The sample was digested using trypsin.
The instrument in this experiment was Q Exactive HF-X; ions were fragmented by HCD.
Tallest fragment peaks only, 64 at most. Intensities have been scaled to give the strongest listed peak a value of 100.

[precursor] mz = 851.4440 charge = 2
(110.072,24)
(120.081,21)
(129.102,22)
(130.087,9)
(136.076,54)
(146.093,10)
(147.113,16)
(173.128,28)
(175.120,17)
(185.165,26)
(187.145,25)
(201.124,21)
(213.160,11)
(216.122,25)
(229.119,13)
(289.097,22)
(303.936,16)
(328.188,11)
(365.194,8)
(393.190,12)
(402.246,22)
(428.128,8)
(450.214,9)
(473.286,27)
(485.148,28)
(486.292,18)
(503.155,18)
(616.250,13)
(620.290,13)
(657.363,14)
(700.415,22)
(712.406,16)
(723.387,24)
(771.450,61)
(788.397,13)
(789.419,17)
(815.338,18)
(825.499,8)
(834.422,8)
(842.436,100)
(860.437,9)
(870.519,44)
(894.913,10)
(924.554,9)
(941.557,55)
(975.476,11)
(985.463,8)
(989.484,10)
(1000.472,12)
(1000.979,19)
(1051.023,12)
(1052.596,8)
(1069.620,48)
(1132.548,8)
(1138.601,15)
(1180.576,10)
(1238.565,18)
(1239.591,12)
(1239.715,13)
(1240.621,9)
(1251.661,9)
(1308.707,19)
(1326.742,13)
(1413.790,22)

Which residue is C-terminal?
Residue: arginine (R).

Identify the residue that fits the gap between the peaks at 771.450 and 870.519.
Gap of 99.069 observed, consistent with residue mass 99.068 for valine (V).

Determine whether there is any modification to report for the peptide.
Affirmative: carbamidomethylation on C2.

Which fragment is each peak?
175.120 = y1; 289.097 = b2; 402.246 = y4; 473.286 = y5; 503.155 = b5-NH3; 616.250 = b6-NH3; 700.415 = y7; 771.450 = y8; 815.338 = b8-NH3; 842.436 = prec-H2O++; 870.519 = y9; 941.557 = y10; 1052.596 = y11-NH3; 1069.620 = y11; 1239.715 = y13; 1326.742 = y14; 1413.790 = y15

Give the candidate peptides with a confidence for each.
QC(cam)SSGLQAVANIAGGIR
Certainty: 99%

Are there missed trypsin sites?
No, none.

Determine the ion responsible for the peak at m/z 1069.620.
The m/z 1069.620 peak is y11, meaning the last 11 residues (QAVANIAGGIR), charge 1+.

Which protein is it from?
3-ketoacyl-CoA thiolase A, peroxisomal (Acaa1a, Q921H8), residues 122 to 138; number of other genes with the same peptide: 1.

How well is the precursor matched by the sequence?
+6.3 ppm, based on a calculated m/z of 851.4387.